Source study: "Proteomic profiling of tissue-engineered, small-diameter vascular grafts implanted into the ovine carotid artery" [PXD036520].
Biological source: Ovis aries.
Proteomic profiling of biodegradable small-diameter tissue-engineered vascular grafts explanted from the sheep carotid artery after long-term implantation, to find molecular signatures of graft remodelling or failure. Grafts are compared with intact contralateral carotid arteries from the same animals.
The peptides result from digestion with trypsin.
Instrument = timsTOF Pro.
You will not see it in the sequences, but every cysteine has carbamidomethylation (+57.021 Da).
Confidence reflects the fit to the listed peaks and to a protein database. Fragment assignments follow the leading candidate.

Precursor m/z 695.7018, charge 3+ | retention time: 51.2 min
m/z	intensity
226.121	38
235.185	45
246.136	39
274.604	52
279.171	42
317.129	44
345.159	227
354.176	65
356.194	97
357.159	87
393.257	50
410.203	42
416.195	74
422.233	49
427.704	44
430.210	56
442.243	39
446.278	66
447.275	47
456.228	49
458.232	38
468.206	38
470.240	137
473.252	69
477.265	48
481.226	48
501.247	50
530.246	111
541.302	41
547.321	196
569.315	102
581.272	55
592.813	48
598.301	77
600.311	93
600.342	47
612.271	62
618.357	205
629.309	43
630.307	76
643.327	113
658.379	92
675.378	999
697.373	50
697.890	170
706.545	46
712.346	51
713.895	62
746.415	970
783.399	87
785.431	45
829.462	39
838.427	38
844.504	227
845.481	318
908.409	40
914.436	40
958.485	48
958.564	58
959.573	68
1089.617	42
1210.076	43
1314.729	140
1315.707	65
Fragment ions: y4 446.278, y5 +T 547.321, y6 +A 618.357, y7 +G 675.378, y8 +A 746.415, y9 +V 845.481, y10 +L 958.564, y11 +M 1089.617, y13 +PQ 1314.729, b3 +[+43.0058]-VAM 345.159, b4 +A 416.195, b5 +N 530.246, b6 +I 643.327, y6-18 600.342, internal-MAN 317.129, internal-QPQ 354.176, internal-NIQ 356.194, internal-PQM 357.159, internal-MANI 430.210, internal-PQML 470.240, internal-PQMLV 569.315, y10 isotope 959.573
Leading candidate: [+43.0058]-VAMANIQPQMLVAGATSIAR, probability 0.90
Calculated mass: 2084.0871 Da; Precursor mass error: -1.7 ppm; Cleavages seen: 13 of 19; Order taken from the database: V1-M3, P8-Q9, S17-R20